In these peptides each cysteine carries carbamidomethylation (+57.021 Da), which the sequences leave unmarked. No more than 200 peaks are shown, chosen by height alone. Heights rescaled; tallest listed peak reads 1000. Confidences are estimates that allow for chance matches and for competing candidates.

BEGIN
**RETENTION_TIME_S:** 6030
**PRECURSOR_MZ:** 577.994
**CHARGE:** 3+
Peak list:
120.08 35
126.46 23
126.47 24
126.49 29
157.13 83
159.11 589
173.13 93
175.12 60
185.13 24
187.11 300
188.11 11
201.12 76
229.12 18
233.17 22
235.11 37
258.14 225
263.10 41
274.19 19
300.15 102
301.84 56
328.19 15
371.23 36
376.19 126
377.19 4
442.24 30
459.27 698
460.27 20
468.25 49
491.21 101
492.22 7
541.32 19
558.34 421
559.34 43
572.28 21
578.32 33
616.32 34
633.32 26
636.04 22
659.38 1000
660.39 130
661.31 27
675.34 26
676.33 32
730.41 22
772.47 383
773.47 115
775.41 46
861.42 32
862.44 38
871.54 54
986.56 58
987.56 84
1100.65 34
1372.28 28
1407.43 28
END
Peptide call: SVAIDFLDVITVGQVR
Match probability: 99%
Formula: C78H130N20O24; Calculated monoisotopic mass: 1730.9567 Da; Intensity explained: 88%; Bonds covered: 12 of 15; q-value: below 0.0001; Organism: Sordaria macrospora; Order not shown by the fragments: S1-V2, D5-F6, G13-Q14
Annotated peaks:
y6 659.38
y4 459.27
a2 159.11
y5 558.34
y7 772.47
b2 187.11
b3 258.14
y6 13C 660.39
internal-IDF 376.19
y7 13C 773.47
internal-AID 300.15
internal-DFLD 491.21
internal-TV-CO 173.13
internal-AI-CO 157.13
internal-TV 201.12
y1 175.12
y9 986.56
y8 871.54
b5-H2O 468.25
y5 13C 559.34
internal-DF 263.10
internal-DF-CO 235.11
b4 371.23
imm(F) 120.08
y4-NH3 442.24
b6 633.32
internal-AI 185.13
y4 13C 460.27
y10-H2O++ 541.32
y2 274.19
internal-ID 229.12
internal-LDV 328.19
b2 13C 188.11
internal-DFLD 13C 492.22
internal-IDF 13C 377.19

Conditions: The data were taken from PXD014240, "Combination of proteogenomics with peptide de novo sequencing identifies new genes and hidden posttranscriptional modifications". Derived from Sordaria macrospora. Sample conditions: strain: R19027 (wild type); genotype: wild type; genome: PRJNA391581; material: mycelium; time: 7 days; medium: BMM liquid medium; method: trypsin digestion, pH 8. Proteolysis was carried out with trypsin.